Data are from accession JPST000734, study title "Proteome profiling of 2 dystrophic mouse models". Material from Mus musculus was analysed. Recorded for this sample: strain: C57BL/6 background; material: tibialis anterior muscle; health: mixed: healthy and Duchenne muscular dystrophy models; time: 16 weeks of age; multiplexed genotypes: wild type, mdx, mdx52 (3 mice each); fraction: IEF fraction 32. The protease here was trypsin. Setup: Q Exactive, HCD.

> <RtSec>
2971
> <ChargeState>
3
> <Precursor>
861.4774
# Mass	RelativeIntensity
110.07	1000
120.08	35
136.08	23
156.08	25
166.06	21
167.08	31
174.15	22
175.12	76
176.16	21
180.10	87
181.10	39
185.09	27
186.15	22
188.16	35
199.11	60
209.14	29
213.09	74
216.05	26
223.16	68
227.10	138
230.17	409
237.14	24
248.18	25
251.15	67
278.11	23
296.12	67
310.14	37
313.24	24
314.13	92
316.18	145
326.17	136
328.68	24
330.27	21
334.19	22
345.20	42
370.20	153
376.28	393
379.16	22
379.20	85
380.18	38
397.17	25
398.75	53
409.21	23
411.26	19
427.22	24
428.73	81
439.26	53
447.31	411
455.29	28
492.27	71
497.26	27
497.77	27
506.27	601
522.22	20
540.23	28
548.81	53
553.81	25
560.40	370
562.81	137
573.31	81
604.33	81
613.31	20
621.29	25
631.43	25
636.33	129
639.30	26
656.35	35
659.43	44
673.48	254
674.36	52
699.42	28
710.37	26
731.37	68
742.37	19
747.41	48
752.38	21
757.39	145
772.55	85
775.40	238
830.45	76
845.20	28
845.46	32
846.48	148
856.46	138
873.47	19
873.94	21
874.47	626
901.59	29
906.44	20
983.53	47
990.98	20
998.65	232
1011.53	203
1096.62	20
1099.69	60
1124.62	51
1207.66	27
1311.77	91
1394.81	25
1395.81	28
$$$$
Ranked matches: {"(+229.16)-DK(+100.02)TTVHIM(+15.99)PDTPEVILAK(+229.16)": 0.90}
Modified residues: a TMT 6/10/11-plex tag on the N-terminus, succinylation on K2, oxidation on M8 and a TMT 6/10/11-plex tag on K18; Molecular formula: C109[13C]8H194N24[15N]2O36S; Monoisotopic mass: 2581.4079 Da; Mass error: +1.0 ppm; Backbone bonds with an ion: 16 of 17; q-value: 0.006; Precursor neutral mass: 2581.410 Da; Order not shown by the fragments: P9-D10
Assignments: 110.07 -> H immonium, 181.10 -> int TP-H2O, 185.09 -> int PD-CO, 199.11 -> int TP, 209.14 -> int VH-CO, 213.09 -> int PD, 223.16 -> int HI-CO, 227.10 -> int PE, 230.17 -> intact tag, 237.14 -> int VH, 251.15 -> int HI, 296.12 -> int PDT-H2O, 314.13 -> int PDT, 326.17 -> int PEV, 328.68 -> b3-H2O^2, 345.20 -> b1, 376.28 -> y1, 379.20 -> b4-H2O^2, 427.22 -> int TPEV, 428.73 -> b5-H2O^2, 439.26 -> int PEVI, 447.31 -> y2, 455.29 -> int EVIL, 497.26 -> b6-H2O^2, 497.77 -> b6-H2O^2 iso1, 506.27 -> b6^2, 540.23 -> int PDTPE, 553.81 -> b7-H2O^2, 560.40 -> y3, 562.81 -> b7^2, 573.31 -> b2, 636.33 -> b8^2, 639.30 -> int PDTPEV, 656.35 -> b3-H2O, 673.48 -> y4, 674.36 -> b3, 742.37 -> b10^2, 747.41 -> a4, 757.39 -> b4-H2O, 772.55 -> y5, 775.40 -> b4, 846.48 -> a5, 856.46 -> b5-H2O, 874.47 -> b5, 901.59 -> y6, 983.53 -> a6, 998.65 -> y7, 1011.53 -> b6, 1096.62 -> a7, 1099.69 -> y8, 1124.62 -> b7, 1207.66 -> b8-CH4SO, 1311.77 -> y10, 1394.81 -> y11-CH4SO, 1395.81 -> y11-CH4SO iso1